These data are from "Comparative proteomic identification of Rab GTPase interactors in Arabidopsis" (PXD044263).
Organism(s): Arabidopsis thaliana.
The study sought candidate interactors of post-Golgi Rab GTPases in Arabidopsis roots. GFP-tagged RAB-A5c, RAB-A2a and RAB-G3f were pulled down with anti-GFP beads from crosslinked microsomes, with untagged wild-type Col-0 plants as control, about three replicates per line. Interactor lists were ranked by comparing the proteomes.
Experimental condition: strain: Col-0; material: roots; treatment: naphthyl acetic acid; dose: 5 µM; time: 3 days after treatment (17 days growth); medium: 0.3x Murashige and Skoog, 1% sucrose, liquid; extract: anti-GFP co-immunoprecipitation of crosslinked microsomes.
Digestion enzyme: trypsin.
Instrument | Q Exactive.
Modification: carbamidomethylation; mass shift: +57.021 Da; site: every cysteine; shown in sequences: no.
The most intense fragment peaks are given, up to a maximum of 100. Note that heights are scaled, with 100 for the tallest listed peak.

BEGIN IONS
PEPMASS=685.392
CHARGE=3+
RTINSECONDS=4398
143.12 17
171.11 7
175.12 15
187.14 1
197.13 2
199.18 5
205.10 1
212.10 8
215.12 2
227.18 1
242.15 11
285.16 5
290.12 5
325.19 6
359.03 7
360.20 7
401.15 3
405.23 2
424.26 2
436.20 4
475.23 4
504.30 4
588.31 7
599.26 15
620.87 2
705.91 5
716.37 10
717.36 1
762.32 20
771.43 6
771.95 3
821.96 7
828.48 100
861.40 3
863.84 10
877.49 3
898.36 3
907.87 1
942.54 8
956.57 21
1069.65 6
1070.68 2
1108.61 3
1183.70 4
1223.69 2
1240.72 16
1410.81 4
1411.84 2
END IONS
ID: GIIQTMGLGNLKPNIVVMR 99%
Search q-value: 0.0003; Order not shown by the fragments: G1-I2, I3-Q4, G7-L8, P13-I15, V17-M18
Identified fragments:
ion	m/z
a2	143.12
b2	171.11
y1	175.12
int. II-CO	199.18
int. PN	212.10
int. II	227.18
int. IQ	242.15
int. LGN	285.16
int. TMG	290.12
int. PNI	325.19
y3	405.23
y4	504.30
y11^2	620.87
y13^2	705.91
y14^2	771.43
y15^2	821.96
y7	828.48
y16-NH3^2	877.49
y17^2	942.54
y8	956.57
y9	1069.65
y10	1183.70
y11-NH3	1223.69
y11	1240.72
y13	1410.81